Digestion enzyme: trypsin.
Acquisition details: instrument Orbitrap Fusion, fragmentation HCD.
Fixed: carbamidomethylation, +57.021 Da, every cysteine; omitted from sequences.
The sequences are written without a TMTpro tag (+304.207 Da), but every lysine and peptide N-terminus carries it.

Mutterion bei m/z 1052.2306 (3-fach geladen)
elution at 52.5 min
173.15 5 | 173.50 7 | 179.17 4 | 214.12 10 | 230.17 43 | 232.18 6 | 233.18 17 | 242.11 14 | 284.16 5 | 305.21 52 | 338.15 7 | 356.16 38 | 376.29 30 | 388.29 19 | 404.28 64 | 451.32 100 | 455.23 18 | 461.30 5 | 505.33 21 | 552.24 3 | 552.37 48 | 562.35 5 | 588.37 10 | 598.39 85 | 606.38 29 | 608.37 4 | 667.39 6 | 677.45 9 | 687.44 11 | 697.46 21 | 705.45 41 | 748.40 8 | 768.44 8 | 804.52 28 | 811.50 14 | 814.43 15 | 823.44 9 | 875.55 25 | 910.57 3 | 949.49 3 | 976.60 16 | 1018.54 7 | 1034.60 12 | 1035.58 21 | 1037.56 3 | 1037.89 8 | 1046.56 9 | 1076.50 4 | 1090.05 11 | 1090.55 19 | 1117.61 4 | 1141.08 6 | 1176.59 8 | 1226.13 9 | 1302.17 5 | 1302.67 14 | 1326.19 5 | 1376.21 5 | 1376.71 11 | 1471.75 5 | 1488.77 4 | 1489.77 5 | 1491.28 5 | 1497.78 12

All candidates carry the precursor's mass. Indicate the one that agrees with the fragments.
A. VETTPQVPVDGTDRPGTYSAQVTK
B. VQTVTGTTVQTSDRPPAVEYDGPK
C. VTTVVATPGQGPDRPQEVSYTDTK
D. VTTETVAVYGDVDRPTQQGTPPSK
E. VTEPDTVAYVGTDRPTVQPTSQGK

C, which is VTTVVATPGQGPDRPQEVSYTDTK.

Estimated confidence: 0.99
Ion assignments: [(305.21, "tag ion"), (376.29, "a1"), (404.28, "b1"), (451.32, "y1"), (505.33, "b2"), (552.24, "internal PGQGPD"), (552.37, "y2"), (588.37, "b3-H2O"), (606.38, "b3"), (667.39, "y3"), (677.45, "a4"), (687.44, "b4-H2O"), (705.45, "b4"), (768.44, "y4"), (804.52, "b5"), (814.43, "y11 2+"), (875.55, "b6"), (976.60, "b7"), (1018.54, "y6"), (1046.56, "parent-NH3 3+"), (1090.05, "y17 2+"), (1090.55, "y17 2+ iso1"), (1117.61, "y7"), (1302.17, "b22 2+"), (1302.67, "b22 2+ iso1"), (1376.21, "y23 2+"), (1376.71, "y23 2+ iso1"), (1471.75, "y10")]